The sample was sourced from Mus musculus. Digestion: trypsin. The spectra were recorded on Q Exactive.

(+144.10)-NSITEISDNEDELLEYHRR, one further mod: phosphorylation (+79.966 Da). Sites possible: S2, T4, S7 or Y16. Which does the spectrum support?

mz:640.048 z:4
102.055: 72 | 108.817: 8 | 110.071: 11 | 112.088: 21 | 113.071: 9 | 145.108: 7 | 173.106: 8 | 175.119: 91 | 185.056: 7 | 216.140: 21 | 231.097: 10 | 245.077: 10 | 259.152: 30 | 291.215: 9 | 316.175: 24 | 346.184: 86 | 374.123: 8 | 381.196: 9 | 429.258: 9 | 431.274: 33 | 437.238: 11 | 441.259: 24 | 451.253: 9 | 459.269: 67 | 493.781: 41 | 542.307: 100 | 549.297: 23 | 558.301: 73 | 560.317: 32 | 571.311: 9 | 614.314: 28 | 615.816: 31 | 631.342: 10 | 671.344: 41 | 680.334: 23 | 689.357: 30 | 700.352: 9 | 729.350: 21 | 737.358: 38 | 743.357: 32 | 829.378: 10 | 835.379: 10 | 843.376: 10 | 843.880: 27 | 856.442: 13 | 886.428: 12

Answer: S7 ((+144.10)-NSITEIS(+79.97)DNEDELLEYHRR). The signal assigned to b4 at 560.317 and b5 at 689.357 is compatible with S7 and not with T4. The site that agrees with b2 at 346.184, b3 at 459.269 and b4 at 560.317 is S7 and not S2. Evidence: y7^2+ at 493.781, y8^2+ at 558.301 and y11^2+ at 737.358. Fits S7. Does not fit Y16.

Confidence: very high
Interpreted peaks: {"102.06": "immonium E", "110.07": "immonium H", "112.09": "immonium R-NH3", "145.11": "intact tag", "175.12": "y1", "231.10": "int. TE", "245.08": "int. ED", "259.15": "b1", "316.18": "y4^2+", "346.18": "b2", "431.27": "a3", "437.24": "y6^2+", "441.26": "b3-H2O", "451.25": "y3-NH3", "459.27": "b3", "493.78": "y7^2+", "542.31": "b4-H2O", "549.30": "y8-H2O^2+", "558.30": "y8^2+", "560.32": "b4", "614.31": "y4-NH3", "615.82": "y9^2+", "631.34": "y4", "671.34": "b5-H2O", "680.33": "y10^2+", "689.36": "b5", "737.36": "y11^2+", "743.36": "y5-NH3", "829.38": "y13-H3PO4^2+", "856.44": "y6-NH3"}